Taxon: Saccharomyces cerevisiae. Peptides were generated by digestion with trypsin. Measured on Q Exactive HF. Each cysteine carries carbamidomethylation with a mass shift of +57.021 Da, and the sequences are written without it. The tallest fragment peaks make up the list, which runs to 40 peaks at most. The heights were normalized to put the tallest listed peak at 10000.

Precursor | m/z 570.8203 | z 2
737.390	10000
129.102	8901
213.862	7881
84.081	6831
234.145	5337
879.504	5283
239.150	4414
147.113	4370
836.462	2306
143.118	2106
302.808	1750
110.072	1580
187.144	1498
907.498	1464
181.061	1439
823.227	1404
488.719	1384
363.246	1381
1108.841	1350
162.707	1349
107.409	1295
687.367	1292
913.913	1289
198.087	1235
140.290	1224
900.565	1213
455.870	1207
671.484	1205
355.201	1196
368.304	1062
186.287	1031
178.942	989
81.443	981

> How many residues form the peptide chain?
Number of residues: 11.

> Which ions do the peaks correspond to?
147.113 -> y1 +K; 234.145 -> y2 +S; 687.367 -> y7; 737.390 -> b7; 836.462 -> b8 +V; 907.498 -> b9 +A; 129.102 -> y1-H2O; 239.150 -> b2-NH3; 879.504 -> a9; 84.081 -> imm(K-NH3)

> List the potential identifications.
VRPTPGEVASK (confident, 99%)

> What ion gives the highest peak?
The peak at m/z 737.390 is b7: the first 7 residues (VRPTPGE), charge 1+.

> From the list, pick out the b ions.
b7, b8 and b9.

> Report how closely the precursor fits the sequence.
The computed m/z is 570.8222; the error is therefore -3.4 ppm.